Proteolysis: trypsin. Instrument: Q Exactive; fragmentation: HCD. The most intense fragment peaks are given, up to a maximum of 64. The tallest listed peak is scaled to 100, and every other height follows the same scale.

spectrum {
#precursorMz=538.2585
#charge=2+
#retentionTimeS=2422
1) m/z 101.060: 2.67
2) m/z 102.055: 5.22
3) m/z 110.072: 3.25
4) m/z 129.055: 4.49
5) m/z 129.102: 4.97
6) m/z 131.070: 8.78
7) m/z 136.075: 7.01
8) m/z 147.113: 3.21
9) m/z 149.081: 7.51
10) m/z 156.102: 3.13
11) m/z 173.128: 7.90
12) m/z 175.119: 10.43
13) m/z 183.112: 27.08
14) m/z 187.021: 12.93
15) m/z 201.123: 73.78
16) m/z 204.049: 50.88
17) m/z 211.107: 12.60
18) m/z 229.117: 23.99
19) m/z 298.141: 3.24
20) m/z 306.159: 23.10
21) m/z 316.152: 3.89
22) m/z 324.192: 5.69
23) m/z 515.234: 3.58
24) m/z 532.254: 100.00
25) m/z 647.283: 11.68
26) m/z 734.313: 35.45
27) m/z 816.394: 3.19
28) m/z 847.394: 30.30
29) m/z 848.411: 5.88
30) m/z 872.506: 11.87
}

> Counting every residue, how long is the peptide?
Residue count: 9.

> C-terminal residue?
Arginine, R.

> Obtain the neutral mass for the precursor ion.
That works out to 1074.502 Da: (m/z − 1.00728) × 2.

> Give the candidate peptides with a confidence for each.
EVLSDPEMR
Certainty: almost certain, 99%
Other contenders: none found

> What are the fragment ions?
a1 (102.055), y1 (175.119), a2 (201.123), b2-H2O (211.107), b2 (229.117), internal-LSD-H2O (298.141), y2 (306.159), internal-LSD (316.152), b3-H2O (324.192), y4 (532.254), y5 (647.283), y6 (734.313), y7 (847.394)